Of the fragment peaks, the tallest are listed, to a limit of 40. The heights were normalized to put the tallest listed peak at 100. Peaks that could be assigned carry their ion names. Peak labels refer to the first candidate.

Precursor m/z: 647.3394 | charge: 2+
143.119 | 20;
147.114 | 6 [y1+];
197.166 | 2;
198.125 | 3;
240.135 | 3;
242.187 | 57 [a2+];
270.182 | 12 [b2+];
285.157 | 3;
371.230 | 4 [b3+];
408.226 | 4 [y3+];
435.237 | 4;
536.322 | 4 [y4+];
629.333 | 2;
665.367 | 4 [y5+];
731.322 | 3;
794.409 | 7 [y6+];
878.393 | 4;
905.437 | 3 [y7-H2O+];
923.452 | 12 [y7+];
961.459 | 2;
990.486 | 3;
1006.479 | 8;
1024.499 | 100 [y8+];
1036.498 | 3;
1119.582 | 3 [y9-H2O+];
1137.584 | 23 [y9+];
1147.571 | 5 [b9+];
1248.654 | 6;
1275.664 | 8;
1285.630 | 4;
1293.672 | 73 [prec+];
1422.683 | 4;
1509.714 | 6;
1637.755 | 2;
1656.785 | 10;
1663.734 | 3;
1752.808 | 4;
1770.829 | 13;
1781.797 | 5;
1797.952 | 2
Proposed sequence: [Carbamidomethyl]-VITEEEKNFK (favoured, 80%)
Measured neutral mass: 1292.664 Da

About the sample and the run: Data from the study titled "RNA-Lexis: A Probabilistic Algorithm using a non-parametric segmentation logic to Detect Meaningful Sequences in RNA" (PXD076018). The sample was obtained from Homo sapiens. The enzyme used for digestion was trypsin. MS/MS acquired on Orbitrap Exploris 480. Processing: isotope clusters collapsed and converted to charge 1; other peaks left as measured.